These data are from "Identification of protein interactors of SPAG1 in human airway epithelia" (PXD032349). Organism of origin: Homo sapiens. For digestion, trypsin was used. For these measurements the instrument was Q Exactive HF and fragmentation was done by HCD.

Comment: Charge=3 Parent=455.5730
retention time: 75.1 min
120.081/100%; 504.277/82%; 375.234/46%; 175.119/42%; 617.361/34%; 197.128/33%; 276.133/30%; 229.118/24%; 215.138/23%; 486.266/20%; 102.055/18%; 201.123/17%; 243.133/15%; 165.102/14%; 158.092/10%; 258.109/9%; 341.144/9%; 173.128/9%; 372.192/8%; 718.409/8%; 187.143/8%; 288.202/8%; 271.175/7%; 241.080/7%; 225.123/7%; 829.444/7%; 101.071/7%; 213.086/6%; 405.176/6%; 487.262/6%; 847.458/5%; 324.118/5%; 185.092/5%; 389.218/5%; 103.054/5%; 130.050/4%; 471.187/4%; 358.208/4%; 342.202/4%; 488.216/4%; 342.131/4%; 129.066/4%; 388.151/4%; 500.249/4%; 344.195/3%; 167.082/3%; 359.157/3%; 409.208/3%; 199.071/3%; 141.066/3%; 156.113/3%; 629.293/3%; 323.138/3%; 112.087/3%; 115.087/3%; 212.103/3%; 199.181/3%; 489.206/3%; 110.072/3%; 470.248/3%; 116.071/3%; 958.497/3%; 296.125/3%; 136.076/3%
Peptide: ELFQETLESLR
Probability: 99%
Mods: none
Formula: C60H97N15O21
Mass error: -0.9 ppm
Matched intensity: 74%
Bonds covered: 8 of 10
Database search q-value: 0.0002
Organism: Homo sapiens
Peak assignments: 120.081 imm. F, 504.277 y4, 375.234 y3, 175.119 y1, 617.361 y5, 276.133 int. FQ, 215.138 a2, 486.266 y4-H2O, 102.055 a1, 201.123 int. SL, 243.133 b2, 158.092 y1-NH3, 258.109 int. QE, 341.144 int. QET-H2O, 173.128 int. SL-CO, 372.192 b3-H2O, 718.409 y6, 288.202 y2, 271.175 y2-NH3, 225.123 b2-H2O, 829.444 y7-H2O, 101.071 imm. Q, 405.176 int. FQE, 847.458 y7, 389.218 int. LFQ, 358.208 y3-NH3, 500.249 b4-H2O, 359.157 int. QET, 629.293 b5-H2O, 112.087 imm. R-NH3